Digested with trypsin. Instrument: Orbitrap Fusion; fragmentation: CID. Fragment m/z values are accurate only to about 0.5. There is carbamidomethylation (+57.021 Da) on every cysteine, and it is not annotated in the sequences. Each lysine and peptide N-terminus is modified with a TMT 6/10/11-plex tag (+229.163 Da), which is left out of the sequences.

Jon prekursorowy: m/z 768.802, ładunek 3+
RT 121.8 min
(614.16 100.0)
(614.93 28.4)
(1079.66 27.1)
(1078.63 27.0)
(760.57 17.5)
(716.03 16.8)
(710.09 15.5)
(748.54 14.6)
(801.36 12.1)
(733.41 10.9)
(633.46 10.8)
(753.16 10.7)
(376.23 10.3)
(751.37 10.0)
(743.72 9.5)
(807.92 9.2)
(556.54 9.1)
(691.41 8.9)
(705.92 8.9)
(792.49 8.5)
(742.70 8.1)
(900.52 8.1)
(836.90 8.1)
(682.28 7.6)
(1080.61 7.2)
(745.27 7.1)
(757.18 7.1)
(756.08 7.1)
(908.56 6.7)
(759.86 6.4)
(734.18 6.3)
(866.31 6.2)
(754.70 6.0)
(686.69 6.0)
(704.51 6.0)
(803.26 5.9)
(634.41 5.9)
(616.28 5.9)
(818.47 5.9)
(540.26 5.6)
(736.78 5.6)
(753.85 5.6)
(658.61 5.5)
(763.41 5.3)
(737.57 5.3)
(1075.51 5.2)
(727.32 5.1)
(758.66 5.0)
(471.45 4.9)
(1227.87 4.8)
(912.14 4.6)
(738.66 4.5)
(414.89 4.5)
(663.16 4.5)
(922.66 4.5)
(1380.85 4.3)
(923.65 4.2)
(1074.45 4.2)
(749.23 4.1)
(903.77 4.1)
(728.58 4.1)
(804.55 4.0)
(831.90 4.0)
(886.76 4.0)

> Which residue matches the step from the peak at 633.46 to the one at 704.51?
Difference 71.05, in line with alanine (A) (residue mass 71.04).

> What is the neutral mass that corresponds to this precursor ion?
2303.384 Da = 3 × (m/z − 1.00728).

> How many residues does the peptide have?
Length: 15 residues.

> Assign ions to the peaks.
376.23 → y1
633.46 → y4
704.51 → y5
818.47 → y6
1078.63 → y8
803.26 → y13^2
414.89 → b3^2
556.54 → b6^2
614.16 → b7^2
836.90 → b11^2
908.56 → b13^2
801.36 → b10^2 or y6-NH3
634.41 → y4 isotope

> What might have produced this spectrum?
KIQLGIDPYNAGSLK
Reliability: firm
Next best: none found

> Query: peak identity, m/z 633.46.
The signal at m/z 633.46 is annotated y4: the last 4 residues (GSLK), charge 1+.

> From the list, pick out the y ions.
y1, y4, y5, y6, y8 and y13.